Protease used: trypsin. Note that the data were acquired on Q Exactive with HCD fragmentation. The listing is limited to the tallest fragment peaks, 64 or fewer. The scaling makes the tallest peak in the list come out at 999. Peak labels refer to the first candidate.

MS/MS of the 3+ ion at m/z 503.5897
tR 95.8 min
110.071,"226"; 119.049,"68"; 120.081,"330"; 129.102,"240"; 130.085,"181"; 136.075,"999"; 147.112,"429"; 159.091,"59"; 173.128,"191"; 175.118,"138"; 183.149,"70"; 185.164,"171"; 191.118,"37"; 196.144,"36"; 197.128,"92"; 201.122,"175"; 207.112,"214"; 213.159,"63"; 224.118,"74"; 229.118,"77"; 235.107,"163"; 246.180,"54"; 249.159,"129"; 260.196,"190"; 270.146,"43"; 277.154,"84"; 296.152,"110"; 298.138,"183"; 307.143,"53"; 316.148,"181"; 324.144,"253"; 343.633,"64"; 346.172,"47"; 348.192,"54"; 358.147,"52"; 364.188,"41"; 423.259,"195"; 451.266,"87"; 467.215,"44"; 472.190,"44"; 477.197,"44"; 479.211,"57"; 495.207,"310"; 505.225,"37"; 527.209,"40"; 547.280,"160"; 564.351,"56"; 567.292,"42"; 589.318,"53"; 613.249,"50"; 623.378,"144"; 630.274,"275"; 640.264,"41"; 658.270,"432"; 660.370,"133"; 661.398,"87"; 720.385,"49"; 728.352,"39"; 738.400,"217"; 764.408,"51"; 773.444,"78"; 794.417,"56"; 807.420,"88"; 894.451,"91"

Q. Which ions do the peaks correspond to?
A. 147.112 y1 | 260.196 y2 | 423.259 y3 | 623.378 y5 | 738.400 y6 | 324.144 b2 | 495.207 b5 | 658.270 b6 | 129.102 y1-H2O | 130.085 y1-NH3 | 720.385 y6-H2O | 477.197 b5-H2O | 640.264 b6-H2O | 296.152 a2 | 467.215 a5 | 630.274 a6 | 173.128 internal-SI-CO | 201.122 internal-SI | 229.118 internal-ID | 249.159 internal-YI-CO | 277.154 internal-YI | 298.138 internal-IDS-H2O | 316.148 internal-IDS | 346.172 internal-SIY-H2O | 358.147 internal-WGGG | 364.188 internal-SIY | 479.211 internal-YIDS | 110.071 imm H | 136.075 imm Y | 159.091 imm W

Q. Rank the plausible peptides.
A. HWGGGYIDSIYLK
Probability: 99%
Not ruled out: none found

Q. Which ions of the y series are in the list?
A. y1, y2, y3, y5 and y6.

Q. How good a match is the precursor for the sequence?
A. We calculate m/z 503.5893, so the error is +0.9 ppm.

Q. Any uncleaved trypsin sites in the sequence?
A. Count: 0.

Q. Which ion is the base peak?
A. m/z 136.075 is labelled imm Y, which refers to the immonium ion of tyrosine.